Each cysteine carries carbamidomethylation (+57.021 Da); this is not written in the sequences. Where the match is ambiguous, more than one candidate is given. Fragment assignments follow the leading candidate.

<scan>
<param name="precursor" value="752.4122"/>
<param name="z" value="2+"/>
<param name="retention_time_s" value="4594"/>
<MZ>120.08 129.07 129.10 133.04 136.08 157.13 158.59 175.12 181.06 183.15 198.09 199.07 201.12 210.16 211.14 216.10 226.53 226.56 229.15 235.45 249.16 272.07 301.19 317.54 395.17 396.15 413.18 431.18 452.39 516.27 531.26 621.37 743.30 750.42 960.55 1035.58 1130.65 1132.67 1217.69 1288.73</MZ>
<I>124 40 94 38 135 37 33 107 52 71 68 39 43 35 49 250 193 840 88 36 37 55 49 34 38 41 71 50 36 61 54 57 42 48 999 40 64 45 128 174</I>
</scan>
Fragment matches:
175.12  y1 +R
621.37  y5
750.42  y6 +E
960.55  y8 +PI
1130.65  y10 +GI
1217.69  y11 +S
1288.73  y12 +A
216.10  b2 +SQ
198.09  b2-H2O
199.07  b2-NH3
413.18  b5-H2O
183.15  IP-CO internal
211.14  IP internal
136.08  immonium Y
Best hit: SQASGIPIEYGLIR
Reliability: 99%
Molecular formula: C67H110N18O21
Calculated mass: 1502.8093 Da
Mass error: +0.4 ppm
Matched intensity: 50%
Cleavages seen: 7 of 13
Precursor neutral mass: 1502.810 Da
Peptide ends: one end was not made by the enzyme
Order not fixed by the main ion series: S1-Q2, G5-I6, P7-I8, Y10-I13

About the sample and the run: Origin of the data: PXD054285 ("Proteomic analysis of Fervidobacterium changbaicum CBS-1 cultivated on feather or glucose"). The origin of the sample is Fervidobacterium changbaicum. The sample: strain: CBS-1; genome: CP026721. Protein digestion was performed with trypsin. Instrument = Orbitrap Exploris 480.